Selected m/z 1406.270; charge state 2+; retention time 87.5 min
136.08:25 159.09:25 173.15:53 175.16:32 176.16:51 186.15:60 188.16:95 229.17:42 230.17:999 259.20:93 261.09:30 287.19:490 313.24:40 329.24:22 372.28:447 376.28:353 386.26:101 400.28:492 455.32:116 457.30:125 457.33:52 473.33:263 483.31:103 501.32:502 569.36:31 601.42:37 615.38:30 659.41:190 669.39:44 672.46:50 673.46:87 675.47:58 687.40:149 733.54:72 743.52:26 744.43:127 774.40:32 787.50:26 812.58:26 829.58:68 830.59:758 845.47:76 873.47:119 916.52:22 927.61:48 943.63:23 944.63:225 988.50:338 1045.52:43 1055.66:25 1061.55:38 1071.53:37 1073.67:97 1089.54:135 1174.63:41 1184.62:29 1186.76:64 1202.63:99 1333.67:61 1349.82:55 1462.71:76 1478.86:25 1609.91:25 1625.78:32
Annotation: 376.28 y(1) +K[+229.1629], 733.54 y(2) +K[+229.1629], 830.59 y(3) +P, 944.63 y(4) +N, 1073.67 y(5) +E, 1186.76 y(6) +L, 1349.82 y(7) +Y, 1478.86 y(8) +E, 1609.91 y(9) +M, 287.19 b(1) +[+229.1629]-G, 400.28 b(2) +I, 501.32 b(3) +T, 687.40 b(4) +W, 744.43 b(5) +G, 873.47 b(6) +E, 988.50 b(7) +D, 1089.54 b(8) +T, 1202.63 b(9) +L, 1333.67 b(10) +M, 1462.71 b(11) +E, 1625.78 b(12) +Y, 812.58 y(3)-H2O, 927.61 y(4)-NH3, 1055.66 y(5)-H2O, 483.31 b(3)-H2O, 669.39 b(4)-H2O, 1071.53 b(8)-H2O, 1184.62 b(9)-H2O, 259.20 a(1), 372.28 a(2), 473.33 a(3), 659.41 a(4), 845.47 a(6), 1061.55 a(8), 1174.63 a(9), 261.09 int ME, 455.32 int PK[+229.1629], 569.36 int NPK[+229.1629], 136.08 immonium Y, 159.09 immonium W, 230.17 whole tag
Matches:
  [+229.1629]-GITWGEDTLMEYLENPK[+229.1629]K[+229.1629] (0.99)
Mods: a TMT 6/10/11-plex tag on the N-terminus, a TMT 6/10/11-plex tag on K17 and a TMT 6/10/11-plex tag on K18 | Chemical formula: C119[13C]12H206N25[15N]3O37S | Calculated monoisotopic mass: 2810.5133 Da | Explained intensity: 86% | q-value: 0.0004 | Protein: Cytochrome c, somatic (Cycs, P62897) | Residues: 57-74 | Species: Mus musculus

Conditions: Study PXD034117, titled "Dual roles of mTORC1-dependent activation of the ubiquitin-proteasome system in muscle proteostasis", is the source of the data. The sample was taken from Mus musculus. Sample details: material: skeletal muscle. Proteolysis: trypsin. The instrument was Q Exactive HF.